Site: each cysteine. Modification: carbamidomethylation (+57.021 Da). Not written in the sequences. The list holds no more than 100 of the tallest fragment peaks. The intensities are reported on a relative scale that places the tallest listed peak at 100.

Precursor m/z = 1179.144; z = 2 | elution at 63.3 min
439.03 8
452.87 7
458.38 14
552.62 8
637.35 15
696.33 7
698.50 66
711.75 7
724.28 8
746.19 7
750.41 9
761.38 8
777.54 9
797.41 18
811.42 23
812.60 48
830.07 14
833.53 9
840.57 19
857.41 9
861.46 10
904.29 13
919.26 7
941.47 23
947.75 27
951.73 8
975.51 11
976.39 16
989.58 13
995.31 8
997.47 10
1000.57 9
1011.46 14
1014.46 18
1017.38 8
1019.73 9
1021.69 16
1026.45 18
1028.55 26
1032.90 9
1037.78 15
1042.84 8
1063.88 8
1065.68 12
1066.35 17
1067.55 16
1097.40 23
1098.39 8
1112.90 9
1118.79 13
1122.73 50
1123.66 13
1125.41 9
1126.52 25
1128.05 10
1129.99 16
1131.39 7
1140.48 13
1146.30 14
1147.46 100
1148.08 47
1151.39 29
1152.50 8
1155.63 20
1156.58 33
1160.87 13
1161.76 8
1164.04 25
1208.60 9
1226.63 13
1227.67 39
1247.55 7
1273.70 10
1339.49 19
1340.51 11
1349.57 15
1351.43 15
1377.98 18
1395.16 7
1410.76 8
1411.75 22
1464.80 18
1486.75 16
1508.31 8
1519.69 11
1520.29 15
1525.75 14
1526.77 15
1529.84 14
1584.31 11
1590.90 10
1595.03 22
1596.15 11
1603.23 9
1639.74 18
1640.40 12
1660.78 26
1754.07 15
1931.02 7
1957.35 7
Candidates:
* M[Oxidation]NKSELIDAIAASADIPKAVAGR, near certain, 99%
Modifications: oxidation on M1 | Elemental formula: C100H173N29O34S | Matched intensity: 13% | Cleavages seen: 9 of 22 | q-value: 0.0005 | Residues whose order the peaks leave open: M1-I7, A9-I10, A14-D15, P17-A21, G22-R23
Peak identities: y7 698.50, y8 811.42, a8 919.26, y10 997.47, b9-H2O 1000.57, b21 2+ 1063.88, b10 1131.39, y12 1155.63, y13 1226.63, b12 1273.70, y15 1410.76, y16 1525.75, y16 isotope 1526.77

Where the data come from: The enzyme used for digestion was trypsin. The mass spectrometer used was Orbitrap Fusion, with CID as the fragmentation method. Fragment tolerance: 0.5 m/z.